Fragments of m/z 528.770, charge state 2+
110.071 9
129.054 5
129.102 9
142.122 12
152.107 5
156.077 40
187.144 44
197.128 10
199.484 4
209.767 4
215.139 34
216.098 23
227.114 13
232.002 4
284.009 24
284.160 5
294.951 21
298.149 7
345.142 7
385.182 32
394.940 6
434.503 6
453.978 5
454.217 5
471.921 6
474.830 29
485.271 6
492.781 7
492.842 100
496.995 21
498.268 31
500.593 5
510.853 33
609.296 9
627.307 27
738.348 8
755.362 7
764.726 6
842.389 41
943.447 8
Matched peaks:
156.08,y1 +H
227.11,y2 +A
298.15,y3 +A
385.18,y4 +S
498.27,y5 +I
627.31,y6 +E
755.36,y7 +Q
842.39,y8 +S
943.45,y9 +T
215.14,b2 +IT
609.30,y6-18
738.35,y7-17
197.13,b2-18
284.16,b3-18
187.14,a2
216.10,internal-SQ
345.14,internal-SQE
110.07,immonium H
Candidate: ITSQEISAAH (99%)
Modifications: none | Monoisotopic mass: 1055.5247 Da | Bond coverage: 9 of 9 | Precursor neutral mass: 1055.525 Da

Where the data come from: Sample species: Homo sapiens. The experiment used HCD for fragmentation.